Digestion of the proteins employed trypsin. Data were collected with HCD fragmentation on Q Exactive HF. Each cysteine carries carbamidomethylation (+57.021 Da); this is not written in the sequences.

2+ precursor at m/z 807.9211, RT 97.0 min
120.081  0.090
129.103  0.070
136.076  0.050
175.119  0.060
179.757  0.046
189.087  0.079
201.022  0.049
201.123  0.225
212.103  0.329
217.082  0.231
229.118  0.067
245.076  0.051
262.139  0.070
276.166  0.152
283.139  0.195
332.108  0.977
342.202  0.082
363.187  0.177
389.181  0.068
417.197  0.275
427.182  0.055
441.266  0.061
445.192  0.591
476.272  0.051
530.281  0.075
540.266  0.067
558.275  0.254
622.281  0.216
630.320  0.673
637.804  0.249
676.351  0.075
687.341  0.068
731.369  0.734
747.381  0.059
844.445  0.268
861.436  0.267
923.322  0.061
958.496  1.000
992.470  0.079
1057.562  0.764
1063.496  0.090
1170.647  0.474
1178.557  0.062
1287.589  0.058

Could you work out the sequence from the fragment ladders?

The precursor m/z of 807.9211 at charge 2+ translates to a neutral mass of 1613.828 Da.

The y series is read from the C-terminus and starts from water plus a proton (19.018):
y1 175.119: +156.101 = R
y2 276.166: +101.047 = T
y 630.320: +354.154 = residues not identified by this step
y 731.369: +101.049 = T
y 844.445: +113.076 = L/I
y 958.496: +114.051 = N
y 1057.562: +99.066 = V
y 1170.647: +113.085 = L/I
Between the last y ion and the whole peptide (MH+): 444.19 = residues not identified by this step

b series, N-terminal residue first, counted from a proton (1.007):
b2 217.082: +216.075 = a gap consistent with D + T, or E + S
b3 332.108: +115.026 = D
b4 445.192: +113.084 = L/I
b5 558.275: +113.083 = L/I

These steps get as far as <gap 216.075>DLLVNLT<gap 354.154>TR, leaving the gaps open. L is written for L/I.

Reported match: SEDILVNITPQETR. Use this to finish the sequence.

Gap 216.075 -> SE (216.075)
Gap 354.154 -> PQE (354.154)
Total: 1613.826 Da calculated, 1613.828 Da from the precursor.

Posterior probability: 99%
Fragment matches:
m/z 175.12: y1+
m/z 276.17: y2+
m/z 630.32: y5+
m/z 731.37: y6+
m/z 844.45: y7+
m/z 958.50: y8+
m/z 1057.56: y9+
m/z 1170.65: y10+
m/z 217.08: b2+
m/z 332.11: b3+
m/z 445.19: b4+
m/z 558.28: b5+
m/z 427.18: b4-H2O+
m/z 540.27: b5-H2O+
m/z 189.09: a2+
m/z 417.20: a4+
m/z 530.28: a5+
m/z 201.12: DI-CO internal
m/z 229.12: DI internal
m/z 245.08: ED internal
m/z 342.20: DIL internal